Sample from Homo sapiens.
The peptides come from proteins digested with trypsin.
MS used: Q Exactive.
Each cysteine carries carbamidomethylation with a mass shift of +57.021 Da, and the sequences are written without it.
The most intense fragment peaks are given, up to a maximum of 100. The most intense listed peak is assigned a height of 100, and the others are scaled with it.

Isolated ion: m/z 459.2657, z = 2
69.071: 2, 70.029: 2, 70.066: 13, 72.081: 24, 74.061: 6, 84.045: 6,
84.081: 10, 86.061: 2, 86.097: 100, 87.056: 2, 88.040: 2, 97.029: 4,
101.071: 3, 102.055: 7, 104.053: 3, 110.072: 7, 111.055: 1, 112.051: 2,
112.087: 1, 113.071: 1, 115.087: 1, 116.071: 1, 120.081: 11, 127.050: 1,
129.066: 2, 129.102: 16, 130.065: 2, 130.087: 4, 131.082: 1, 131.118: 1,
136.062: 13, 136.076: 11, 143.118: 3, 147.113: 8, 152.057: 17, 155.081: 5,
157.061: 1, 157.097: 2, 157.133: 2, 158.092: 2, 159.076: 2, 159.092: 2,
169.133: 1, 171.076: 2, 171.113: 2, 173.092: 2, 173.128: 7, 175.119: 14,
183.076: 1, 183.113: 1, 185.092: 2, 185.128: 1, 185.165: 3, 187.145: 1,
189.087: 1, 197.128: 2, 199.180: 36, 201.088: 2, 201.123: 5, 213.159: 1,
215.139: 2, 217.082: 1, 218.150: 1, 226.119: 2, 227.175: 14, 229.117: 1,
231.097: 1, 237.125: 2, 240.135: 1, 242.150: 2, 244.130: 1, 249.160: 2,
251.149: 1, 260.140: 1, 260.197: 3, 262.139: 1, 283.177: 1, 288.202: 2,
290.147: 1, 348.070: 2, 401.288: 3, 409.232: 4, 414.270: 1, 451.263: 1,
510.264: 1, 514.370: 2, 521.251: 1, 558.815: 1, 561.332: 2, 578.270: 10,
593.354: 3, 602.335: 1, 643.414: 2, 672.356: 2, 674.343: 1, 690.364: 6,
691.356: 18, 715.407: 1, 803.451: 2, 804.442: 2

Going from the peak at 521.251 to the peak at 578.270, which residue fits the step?
The spacing comes out at 57.019. That corresponds to glycine (G), residue mass 57.021.

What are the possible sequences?
#1 IILGGSMAR - 98%

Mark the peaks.
86.097 = Imm-L/I, 199.180 = a2, 691.356 = y7, 175.119 = y1, 227.175 = b2, 578.270 = y6, 104.053 = Imm-M, 804.442 = y8, 158.092 = y1-NH3, 521.251 = y5, 112.087 = Imm-R-NH3

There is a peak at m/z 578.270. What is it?
m/z 578.270 = y6; the last 6 residues (GGSMAR), charge 1+.

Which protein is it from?
Thrombospondin-3 (THBS3, P49746), residues 189 to 197.

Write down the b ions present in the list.
b2.